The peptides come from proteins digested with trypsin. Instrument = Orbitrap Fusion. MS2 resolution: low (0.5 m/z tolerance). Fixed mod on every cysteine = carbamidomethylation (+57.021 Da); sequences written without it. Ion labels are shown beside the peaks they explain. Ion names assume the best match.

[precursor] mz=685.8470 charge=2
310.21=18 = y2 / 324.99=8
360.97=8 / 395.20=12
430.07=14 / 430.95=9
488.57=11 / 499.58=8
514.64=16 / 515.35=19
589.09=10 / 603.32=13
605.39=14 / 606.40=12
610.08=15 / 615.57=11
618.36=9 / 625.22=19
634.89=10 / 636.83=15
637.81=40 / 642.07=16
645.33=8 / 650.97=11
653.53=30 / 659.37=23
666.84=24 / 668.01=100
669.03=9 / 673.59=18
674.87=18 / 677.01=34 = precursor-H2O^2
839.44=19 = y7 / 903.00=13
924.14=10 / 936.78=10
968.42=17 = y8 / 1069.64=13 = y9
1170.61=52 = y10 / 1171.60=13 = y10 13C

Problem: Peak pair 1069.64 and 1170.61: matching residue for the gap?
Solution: A residue mass of 101.05, that of threonine (T), matches the observed gap of 100.97.

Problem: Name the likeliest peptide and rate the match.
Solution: TVTTEGMELVYK
Probability correct: 0.99